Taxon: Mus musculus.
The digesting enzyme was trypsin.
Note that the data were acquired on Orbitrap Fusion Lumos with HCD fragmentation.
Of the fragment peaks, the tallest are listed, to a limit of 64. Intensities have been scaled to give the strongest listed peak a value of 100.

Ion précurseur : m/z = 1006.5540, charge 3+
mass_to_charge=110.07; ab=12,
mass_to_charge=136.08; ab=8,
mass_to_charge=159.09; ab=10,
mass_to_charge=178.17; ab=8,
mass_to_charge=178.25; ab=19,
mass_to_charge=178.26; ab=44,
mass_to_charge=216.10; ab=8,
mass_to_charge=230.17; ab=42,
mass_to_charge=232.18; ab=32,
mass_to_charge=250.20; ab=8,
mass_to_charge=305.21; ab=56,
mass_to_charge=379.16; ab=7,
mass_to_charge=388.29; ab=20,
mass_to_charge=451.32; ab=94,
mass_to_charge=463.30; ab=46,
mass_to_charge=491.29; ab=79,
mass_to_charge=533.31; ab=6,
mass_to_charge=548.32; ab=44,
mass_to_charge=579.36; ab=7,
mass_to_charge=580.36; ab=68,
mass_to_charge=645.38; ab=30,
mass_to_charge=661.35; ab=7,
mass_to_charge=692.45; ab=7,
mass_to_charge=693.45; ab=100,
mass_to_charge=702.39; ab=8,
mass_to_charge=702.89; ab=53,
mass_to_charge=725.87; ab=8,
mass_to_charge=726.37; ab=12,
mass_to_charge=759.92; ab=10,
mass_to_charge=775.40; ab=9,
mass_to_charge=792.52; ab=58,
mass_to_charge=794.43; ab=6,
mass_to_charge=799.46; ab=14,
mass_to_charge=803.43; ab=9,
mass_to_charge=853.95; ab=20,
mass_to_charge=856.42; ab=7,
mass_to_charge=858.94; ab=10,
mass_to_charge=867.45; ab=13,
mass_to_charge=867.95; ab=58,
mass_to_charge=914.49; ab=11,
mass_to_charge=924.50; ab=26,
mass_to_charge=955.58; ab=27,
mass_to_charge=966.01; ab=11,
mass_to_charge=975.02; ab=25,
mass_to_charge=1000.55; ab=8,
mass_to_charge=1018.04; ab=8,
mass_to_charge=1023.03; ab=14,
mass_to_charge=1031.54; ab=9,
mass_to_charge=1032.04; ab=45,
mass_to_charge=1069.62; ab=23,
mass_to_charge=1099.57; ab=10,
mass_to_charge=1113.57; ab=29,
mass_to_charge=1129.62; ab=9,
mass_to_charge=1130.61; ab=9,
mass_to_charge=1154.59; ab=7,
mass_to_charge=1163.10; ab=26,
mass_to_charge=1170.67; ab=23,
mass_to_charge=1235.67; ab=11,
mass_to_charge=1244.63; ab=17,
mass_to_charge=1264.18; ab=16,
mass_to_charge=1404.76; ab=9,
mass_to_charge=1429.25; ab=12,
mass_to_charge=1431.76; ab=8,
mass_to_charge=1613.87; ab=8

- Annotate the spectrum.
  * 451.32 = y1
* 580.36 = y2
* 693.45 = y3
* 792.52 = y4
* 955.58 = y5
* 1069.62 = y6
* 1170.67 = y7
* 1613.87 = y12
* 1235.67 = y17 2+
* 1264.18 = y18 2+
* 491.29 = b1
* 548.32 = b2
* 702.89 = b7 2+
* 759.92 = b9 2+
* 803.43 = b10 2+
* 867.95 = b11 2+
* 924.50 = b12 2+
* 975.02 = b13 2+
* 1032.04 = b14 2+
* 1113.57 = b15 2+
* 1163.10 = b16 2+
* 1129.62 = y15-H2O 2+
* 794.43 = b10-H2O 2+
* 858.94 = b11-H2O 2+
* 966.01 = b13-H2O 2+
* 1023.03 = b14-H2O 2+
* 1154.59 = b16-NH3 2+
* 463.30 = a1
* 1000.55 = precursor-H2O 3+
* 216.10 = TN internal
* 379.16 = TNY internal
* 914.49 = PPK(tmtpro)DDG internal
* 136.08 = Imm-Y
* 159.09 = Imm-W
* 305.21 = cleaved tag

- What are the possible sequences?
  (tmtpro)-WGPPK(tmtpro)DDGGSEITNYVLEK(tmtpro)
Chance of being right: 0.99

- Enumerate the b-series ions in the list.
  b1, b2, b7, b9, b10, b11, b12, b13, b14, b15 and b16.

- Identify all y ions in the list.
  y1, y2, y3, y4, y5, y6, y7, y12, y17 and y18.